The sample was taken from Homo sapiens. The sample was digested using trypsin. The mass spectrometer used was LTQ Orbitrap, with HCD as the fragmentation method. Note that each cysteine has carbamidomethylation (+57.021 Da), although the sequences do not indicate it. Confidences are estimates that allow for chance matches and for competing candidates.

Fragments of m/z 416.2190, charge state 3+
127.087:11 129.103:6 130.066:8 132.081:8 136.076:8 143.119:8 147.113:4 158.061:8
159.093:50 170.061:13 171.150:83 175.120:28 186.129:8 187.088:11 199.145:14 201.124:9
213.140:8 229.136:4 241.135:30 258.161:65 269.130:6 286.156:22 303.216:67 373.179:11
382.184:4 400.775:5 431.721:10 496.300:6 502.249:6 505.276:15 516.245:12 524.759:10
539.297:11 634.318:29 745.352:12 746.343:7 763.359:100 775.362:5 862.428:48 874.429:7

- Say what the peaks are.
  y1 +R 175.12 | y2 +K 303.22 | y4 +SD 505.28 | y5 +E 634.32 | y6 +E 763.36 | y6++ 382.18 | y7 +V 862.43 | y7++ 431.72 | y8++ +W 524.76 | b2 +VV 199.15 | y6-H2O 745.35 | y6-H2O++ 373.18 | y8-NH3++ 516.25 | a2 171.15 | internal VW-CO 258.16 | internal VW 286.16 | imm W 159.09

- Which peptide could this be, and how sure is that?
  * VVWVEESDKR [very high, 99%]